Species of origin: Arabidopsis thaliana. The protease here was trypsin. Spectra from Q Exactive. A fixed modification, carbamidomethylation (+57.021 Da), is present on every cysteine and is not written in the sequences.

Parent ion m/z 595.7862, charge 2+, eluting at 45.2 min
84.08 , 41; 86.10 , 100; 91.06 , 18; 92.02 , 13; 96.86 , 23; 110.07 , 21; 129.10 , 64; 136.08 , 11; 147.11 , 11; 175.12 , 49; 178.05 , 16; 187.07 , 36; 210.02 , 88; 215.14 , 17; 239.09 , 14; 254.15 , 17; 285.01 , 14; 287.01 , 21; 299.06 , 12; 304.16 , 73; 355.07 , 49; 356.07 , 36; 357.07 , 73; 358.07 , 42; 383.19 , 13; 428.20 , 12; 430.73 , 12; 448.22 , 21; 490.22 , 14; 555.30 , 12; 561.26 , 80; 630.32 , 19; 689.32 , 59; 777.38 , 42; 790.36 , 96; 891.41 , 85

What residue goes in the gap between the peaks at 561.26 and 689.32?
The gap equals 128.06 and corresponds to glutamine (Q), which has a residue mass of 128.06.

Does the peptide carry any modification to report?
No, none.

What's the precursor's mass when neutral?
Neutral mass = 2 × (m/z − 1.00728) = 1189.558 Da.

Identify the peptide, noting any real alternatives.
EGLTTQAADER - 99%

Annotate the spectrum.
86.10 Imm-L/I, 175.12 y1, 187.07 b2, 215.14 int LT, 304.16 y2, 383.19 b4-H2O, 490.22 y4, 561.26 y5, 630.32 b6, 689.32 y6, 790.36 y7, 891.41 y8

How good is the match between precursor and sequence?
Calc. m/z 595.7860, error +0.3 ppm.

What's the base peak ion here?
The signal at m/z 86.10 corresponds to Imm-L/I, namely the immonium ion of leucine or isoleucine.